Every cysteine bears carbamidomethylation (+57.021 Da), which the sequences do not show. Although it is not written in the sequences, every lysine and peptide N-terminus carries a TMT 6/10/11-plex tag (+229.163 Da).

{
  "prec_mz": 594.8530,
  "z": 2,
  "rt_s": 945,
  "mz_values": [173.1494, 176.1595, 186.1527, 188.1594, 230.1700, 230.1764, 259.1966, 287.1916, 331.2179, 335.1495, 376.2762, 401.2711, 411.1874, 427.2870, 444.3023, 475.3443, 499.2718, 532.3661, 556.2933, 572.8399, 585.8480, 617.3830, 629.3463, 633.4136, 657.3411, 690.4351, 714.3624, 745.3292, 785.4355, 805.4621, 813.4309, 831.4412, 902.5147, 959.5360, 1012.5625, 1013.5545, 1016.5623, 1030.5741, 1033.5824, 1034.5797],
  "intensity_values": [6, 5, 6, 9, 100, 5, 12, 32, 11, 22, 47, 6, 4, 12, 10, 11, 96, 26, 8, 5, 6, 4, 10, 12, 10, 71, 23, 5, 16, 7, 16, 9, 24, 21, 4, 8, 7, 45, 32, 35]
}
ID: GPDGTGVK
Confidence in the match: confident
Close rivals: none close
Monoisotopic mass: 1187.6916 Da | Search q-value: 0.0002 | From protein: Calsyntenin-1 (Clstn1, Q6Q0N0) | Protein positions: 126-133 | Organism: Rattus norvegicus | Observed mass: 1187.691 Da | Residues the ladder does not order: none
Ions assigned:
230.1700	intact tag
259.1966	a(1)
287.1916	b(1)
376.2762	y(1)
475.3443	y(2)
499.2718	b(3)
532.3661	y(3)
556.2933	b(4)
585.8480	precursor-H2O++
629.3463	a(5)
633.4136	y(4)
657.3411	b(5)
690.4351	y(5)
714.3624	b(6)
785.4355	a(7)
805.4621	y(6)
813.4309	b(7)
902.5147	y(7)

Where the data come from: The analysed material came from Rattus norvegicus. Conditions of this sample: material: whole brain. Proteins were proteolysed with trypsin. The fragmentation method was HCD, and the measurements were made on Orbitrap Fusion.